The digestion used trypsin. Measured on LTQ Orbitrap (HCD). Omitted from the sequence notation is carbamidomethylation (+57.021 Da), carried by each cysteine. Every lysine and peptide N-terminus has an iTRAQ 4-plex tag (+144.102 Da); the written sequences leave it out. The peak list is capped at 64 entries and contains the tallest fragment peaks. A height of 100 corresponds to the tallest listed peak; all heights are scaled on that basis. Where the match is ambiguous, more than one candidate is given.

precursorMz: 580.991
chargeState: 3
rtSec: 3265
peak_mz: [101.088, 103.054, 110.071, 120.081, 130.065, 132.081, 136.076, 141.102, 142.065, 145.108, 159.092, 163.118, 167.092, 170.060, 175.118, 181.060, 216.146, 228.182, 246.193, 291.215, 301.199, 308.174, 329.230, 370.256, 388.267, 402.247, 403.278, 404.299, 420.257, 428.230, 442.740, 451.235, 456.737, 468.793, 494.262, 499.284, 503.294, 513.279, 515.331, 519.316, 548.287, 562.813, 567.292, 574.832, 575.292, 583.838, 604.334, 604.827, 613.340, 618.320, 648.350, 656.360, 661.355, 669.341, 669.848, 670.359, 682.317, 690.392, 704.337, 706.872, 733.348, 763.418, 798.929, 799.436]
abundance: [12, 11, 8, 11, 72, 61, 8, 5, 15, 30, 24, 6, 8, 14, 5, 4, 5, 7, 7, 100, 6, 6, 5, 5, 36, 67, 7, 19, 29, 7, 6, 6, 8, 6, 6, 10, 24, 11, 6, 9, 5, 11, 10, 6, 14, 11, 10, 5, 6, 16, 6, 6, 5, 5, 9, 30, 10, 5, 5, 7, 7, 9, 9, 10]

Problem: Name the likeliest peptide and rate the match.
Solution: ALMDETMKELK
Confidence: 0.99

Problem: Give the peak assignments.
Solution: tag ion (145.11) | b(1) (216.15) | y(1) (291.22) | b(2) (329.23) | y(4)++ (403.28) | y(2) (404.30) | y(5)++ (468.79) | y(3)-H2O (515.33) | y(6)++ (519.32) | y(7)-H2O++ (574.83) | b(4) (575.29) | y(7)++ (583.84) | b(9)++ (669.34) | b(5) (704.34) | y(9)++ (706.87) | y(10)++ (763.42)

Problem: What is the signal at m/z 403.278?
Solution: m/z 403.278 is labelled y(4)++, which refers to the last 4 residues (KELK), charge 2+.

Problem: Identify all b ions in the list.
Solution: b1, b2, b4, b5 and b9.